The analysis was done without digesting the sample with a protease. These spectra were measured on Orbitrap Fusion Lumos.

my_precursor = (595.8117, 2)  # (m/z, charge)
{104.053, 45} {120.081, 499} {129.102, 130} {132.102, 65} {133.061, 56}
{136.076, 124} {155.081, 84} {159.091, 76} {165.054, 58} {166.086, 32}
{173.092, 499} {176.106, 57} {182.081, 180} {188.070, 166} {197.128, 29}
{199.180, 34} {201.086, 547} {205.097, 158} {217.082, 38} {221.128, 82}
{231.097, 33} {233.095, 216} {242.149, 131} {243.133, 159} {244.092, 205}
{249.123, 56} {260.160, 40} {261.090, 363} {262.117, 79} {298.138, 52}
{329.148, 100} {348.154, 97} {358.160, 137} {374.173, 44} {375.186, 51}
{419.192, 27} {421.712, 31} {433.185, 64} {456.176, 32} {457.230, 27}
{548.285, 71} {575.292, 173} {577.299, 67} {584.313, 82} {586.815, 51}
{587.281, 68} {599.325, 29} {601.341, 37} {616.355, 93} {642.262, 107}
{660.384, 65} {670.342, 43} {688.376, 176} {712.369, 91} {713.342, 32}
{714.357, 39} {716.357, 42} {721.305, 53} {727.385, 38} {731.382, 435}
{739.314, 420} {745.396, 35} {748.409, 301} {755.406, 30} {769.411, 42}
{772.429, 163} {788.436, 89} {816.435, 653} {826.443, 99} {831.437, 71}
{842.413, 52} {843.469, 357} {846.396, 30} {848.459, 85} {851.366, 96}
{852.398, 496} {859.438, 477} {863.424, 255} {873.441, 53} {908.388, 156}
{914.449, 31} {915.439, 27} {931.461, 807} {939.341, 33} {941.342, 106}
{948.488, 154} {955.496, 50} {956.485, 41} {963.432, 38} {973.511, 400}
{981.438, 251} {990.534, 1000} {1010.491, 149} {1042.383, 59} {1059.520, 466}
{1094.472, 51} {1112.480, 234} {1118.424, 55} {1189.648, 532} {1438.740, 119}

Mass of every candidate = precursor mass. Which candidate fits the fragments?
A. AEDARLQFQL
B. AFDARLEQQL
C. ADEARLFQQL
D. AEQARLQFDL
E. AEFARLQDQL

The peptide is AEFARLQDQL (E). How many b and y ions does each candidate match? 6 for A, 4 for B, 4 for C, 5 for D and 14 for E.

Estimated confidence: 99%
Assignments: imm. F at 120.081; y1 at 132.102; a2 at 173.092; b2 at 201.086; y2-H2O at 242.149; y2-NH3 at 243.133; int(QD) at 244.092; y2 at 260.160; b3 at 348.154; y3-NH3 at 358.160; y3 at 375.186; b4 at 419.192; b8-H2O²⁺ at 457.230; b5 at 575.292; a6 at 660.384; b6 at 688.376; y6-NH3 at 755.406; y6 at 772.429; a7 at 788.436; b7 at 816.435; y7-NH3 at 826.443; y7 at 843.469; b8 at 931.461; y8-NH3 at 973.511; y8 at 990.534; b9 at 1059.520